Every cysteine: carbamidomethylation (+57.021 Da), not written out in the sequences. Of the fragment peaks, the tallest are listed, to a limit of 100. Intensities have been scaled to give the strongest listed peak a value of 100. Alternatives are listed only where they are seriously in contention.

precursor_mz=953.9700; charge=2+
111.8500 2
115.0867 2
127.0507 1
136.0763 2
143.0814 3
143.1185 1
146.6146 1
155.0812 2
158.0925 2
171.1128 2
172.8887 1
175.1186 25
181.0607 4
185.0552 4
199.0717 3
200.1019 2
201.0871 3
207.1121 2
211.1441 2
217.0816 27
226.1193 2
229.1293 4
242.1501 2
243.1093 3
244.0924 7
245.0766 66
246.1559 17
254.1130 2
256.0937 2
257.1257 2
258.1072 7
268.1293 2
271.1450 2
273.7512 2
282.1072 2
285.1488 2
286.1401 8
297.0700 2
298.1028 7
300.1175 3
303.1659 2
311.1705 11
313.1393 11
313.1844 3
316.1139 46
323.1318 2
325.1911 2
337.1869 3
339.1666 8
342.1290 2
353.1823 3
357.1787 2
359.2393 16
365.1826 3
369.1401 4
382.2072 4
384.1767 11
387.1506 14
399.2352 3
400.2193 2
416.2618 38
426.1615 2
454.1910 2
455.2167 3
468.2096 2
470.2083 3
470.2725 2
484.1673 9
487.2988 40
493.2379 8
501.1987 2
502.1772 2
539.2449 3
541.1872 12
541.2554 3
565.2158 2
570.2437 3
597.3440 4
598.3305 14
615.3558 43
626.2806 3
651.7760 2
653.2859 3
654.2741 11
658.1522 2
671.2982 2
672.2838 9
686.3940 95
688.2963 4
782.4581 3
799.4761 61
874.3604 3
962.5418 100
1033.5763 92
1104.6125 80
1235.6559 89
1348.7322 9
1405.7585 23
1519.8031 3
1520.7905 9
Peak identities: y1 +R 175.1186 | y2 +A 246.1559 | y3 +L 359.2393 | y4 +G 416.2618 | y5 +A 487.2988 | y6 +Q 615.3558 | y7 +A 686.3940 | y8 +L 799.4761 | y9 +Y 962.5418 | y10 +A 1033.5763 | y11 +A 1104.6125 | y12 +M 1235.6559 | y13 +L 1348.7322 | y14 +G 1405.7585 | y15 +N(deam) 1520.7905 | b2 +DE 245.0766 | b3 +A 316.1139 | b4 +A 387.1506 | b5 +N(deam) 502.1772 | b7 +GL 672.2838 | b9 +MA 874.3604 | y1-NH3 158.0925 | y2-NH3 229.1293 | y4-NH3 399.2352 | y5-NH3 470.2725 | y6-NH3 598.3305 | y8-NH3 782.4581 | b3-H2O 298.1028 | b4-H2O 369.1401 | b5-H2O 484.1673 | b6-H2O 541.1872 | b7-H2O 654.2741 | a2 217.0816 | internal AA-CO 115.0867 | internal AA 143.0814 | internal GL-CO 143.1185 | internal GL 171.1128 | internal AQ 200.1019 | internal EA 201.0871 | internal AGL 242.1501 | internal AN(deam)G 244.0924 | internal QAG 257.1257 | internal AAN(deam) 258.1072 | internal N(deam)GL 286.1401 | internal LAQ 313.1844 | internal AN(deam)GL 357.1787 | immonium Y 136.0763
Peptide call: DEAAN(deam)GLMAAYLAQAGLAR
Match probability: 0.99
Modifications: deamidation on N5 | Theoretical neutral mass: 1905.9255 Da | Explained intensity: 86% | Cleavages seen: 17 of 18 | Source protein: Collectin-11 (COLEC11, Q9BWP8) | Precursor neutral mass: 1905.925 Da | Residues the ladder does not order: D1-E2

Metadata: The sample is from Homo sapiens. The digestion used trypsin. Precursors were fragmented using HCD.